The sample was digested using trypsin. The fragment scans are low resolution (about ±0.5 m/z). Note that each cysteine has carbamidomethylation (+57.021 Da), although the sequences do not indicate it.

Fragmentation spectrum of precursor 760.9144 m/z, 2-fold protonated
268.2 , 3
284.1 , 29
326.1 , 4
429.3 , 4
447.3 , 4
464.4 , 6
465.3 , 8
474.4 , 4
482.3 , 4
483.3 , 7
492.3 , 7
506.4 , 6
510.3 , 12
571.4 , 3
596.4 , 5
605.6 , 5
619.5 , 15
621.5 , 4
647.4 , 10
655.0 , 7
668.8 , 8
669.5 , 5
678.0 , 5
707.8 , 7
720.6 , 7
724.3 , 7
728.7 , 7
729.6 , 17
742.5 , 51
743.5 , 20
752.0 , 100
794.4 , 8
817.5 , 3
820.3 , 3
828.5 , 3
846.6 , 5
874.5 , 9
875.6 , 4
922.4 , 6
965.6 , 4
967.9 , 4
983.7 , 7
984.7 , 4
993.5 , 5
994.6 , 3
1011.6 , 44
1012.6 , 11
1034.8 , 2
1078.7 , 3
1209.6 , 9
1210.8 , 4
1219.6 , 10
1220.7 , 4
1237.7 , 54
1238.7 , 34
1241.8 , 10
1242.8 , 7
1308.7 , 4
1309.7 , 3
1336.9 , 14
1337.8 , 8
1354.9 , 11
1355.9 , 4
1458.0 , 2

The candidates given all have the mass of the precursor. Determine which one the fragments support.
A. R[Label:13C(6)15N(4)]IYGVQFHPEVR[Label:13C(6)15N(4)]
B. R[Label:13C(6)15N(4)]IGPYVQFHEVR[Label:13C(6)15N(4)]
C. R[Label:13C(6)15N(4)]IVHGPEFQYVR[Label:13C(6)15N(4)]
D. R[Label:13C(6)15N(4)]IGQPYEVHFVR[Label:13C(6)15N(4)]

Answer: A (R[Label:13C(6)15N(4)]IYGVQFHPEVR[Label:13C(6)15N(4)]). Matches among the b and y ions: 17 for A, 9 for B, 12 for C and 10 for D.

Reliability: 99%
Assignments: 284.1 (y2); 510.3 (y4); 647.4 (y5); 794.4 (y6); 922.4 (y7); 1078.7 (y9); 1241.8 (y10); 621.5 (y10++); 1354.9 (y11); 678.0 (y11++); 874.5 (b7); 1011.6 (b8); 1237.7 (b10); 619.5 (b10++); 1336.9 (b11); 492.3 (y4-H2O); 482.3 (b4-H2O); 483.3 (b4-NH3); 993.5 (b8-H2O); 1219.6 (b10-H2O); 571.4 (a5); 846.6 (a7); 1209.6 (a10); 1308.7 (a11); 752.0 (precursor-H2O++); 875.6 (b7 13C); 1012.6 (b8 13C); 1238.7 (b10 13C); 1242.8 (y10 13C); 1337.8 (b11 13C); 1355.9 (y11 13C)